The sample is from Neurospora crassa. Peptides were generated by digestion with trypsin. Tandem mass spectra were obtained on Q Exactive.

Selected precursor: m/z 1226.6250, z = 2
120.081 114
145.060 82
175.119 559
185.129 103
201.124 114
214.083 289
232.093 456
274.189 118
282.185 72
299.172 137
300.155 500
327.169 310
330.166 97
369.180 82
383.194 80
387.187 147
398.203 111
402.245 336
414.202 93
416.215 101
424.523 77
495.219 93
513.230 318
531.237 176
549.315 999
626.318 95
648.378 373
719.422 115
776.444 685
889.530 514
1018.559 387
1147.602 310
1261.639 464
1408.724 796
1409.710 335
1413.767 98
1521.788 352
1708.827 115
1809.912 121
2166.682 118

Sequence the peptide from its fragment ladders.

Neutral mass 2451.235 Da (precursor m/z 1226.6250, 2+).

The y series goes from the C-terminus, and its starting value is water plus a proton (19.018):
y1 175.119: +156.101 = R
y2 274.189: +99.070 = V
y3 402.245: +128.056 = Q
y4 549.315: +147.070 = F
y5 648.378: +99.063 = V
y6 719.422: +71.044 = A
y7 776.444: +57.022 = G
y8 889.530: +113.086 = L/I
y9 1018.559: +129.029 = E
y10 1147.602: +129.043 = E
y11 1261.639: +114.037 = N
y12 1408.724: +147.085 = F
MH+ minus the last y ion: 1043.52 = an unresolved gap

b ladder from the N-terminus, baseline proton = 1.007:
b2 145.060: +144.053 = tentatively G + S, order unknown
b3 232.093: +87.033 = S
b5 416.215: +184.122 = tentatively A + L/I, order unknown
b6 531.237: +115.022 = D

From b 531.237, y 1408.724 and the neutral mass: 513.29 = an unresolved gap

Putting the steps together: <144.053>S<184.122>D<513.29>FNEELGAVFQVR. This is not a full sequence. Leu and Ile weigh the same, so both are written L.

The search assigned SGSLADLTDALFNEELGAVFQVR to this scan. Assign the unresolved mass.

The gap of 144.053 is SG, calculated 144.053.
The gap of 184.122 is LA, calculated 184.121.
The gap of 513.29 is LTDAL, calculated 513.280.
Whole peptide: calculated 2451.228 Da, measured 2451.235.

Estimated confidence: high
What each peak is: y4 = 549.315 | y12 = 1408.724 | y7 = 776.444 | y1 = 175.119 | y8 = 889.530 | int. LAD = 300.155 | y11 = 1261.639 | b3 = 232.093 | y9 = 1018.559 | y5 = 648.378 | y13 = 1521.788 | y3 = 402.245 | b6-H2O = 513.230 | y10 = 1147.602 | b4-H2O = 327.169 | b3-H2O = 214.083 | b6 = 531.237 | int. SLAD = 387.187 | y2 = 274.189 | y6 = 719.422 | F immonium = 120.081 | int. SL = 201.124 | b5-H2O = 398.203 | int. LA = 185.129 | b5 = 416.215 | int. DLT = 330.166 | b7-H2O = 626.318 | b2 = 145.060